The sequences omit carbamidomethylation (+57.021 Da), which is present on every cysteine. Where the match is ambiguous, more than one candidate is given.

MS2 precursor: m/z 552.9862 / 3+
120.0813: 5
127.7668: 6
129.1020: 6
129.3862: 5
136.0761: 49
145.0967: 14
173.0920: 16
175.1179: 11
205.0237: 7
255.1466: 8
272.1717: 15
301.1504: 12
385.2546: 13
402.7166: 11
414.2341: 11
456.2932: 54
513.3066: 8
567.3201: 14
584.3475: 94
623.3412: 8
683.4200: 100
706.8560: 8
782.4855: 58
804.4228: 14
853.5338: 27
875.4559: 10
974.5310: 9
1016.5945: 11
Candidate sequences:
- TAGAIVQYAVVQALPR (0.99)
Mods: none | Calculated mass: 1655.9359 Da | Cleavages seen: 13 of 15
Peak identities: 683.4200 = y6 | 584.3475 = y5 | 782.4855 = y7 | 456.2932 = y4 | 136.0761 = imm. Y | 853.5338 = y8 | 173.0920 = b2 | 272.1717 = y2 | 804.4228 = b8 | 145.0967 = a2 | 567.3201 = y5-NH3 | 385.2546 = y3 | 301.1504 = b4 | 175.1179 = y1 | 1016.5945 = y9 | 414.2341 = b5 | 875.4559 = b9 | 974.5310 = b10 | 255.1466 = y2-NH3 | 513.3066 = b6 | 623.3412 = b7-H2O

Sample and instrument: Species listed for the study: Spodoptera frugiperda and Trichoplusia ni. Sample details: strain: High Five; material: cells; extract: tryptic peptides, high pH reversed-phase prefractionated; method: MaxQuant Andromeda peak list, HCD FTMS. For digestion, trypsin was used. Peaks come from MaxQuant's processed lists, in which most multiply charged fragments are given as 1+.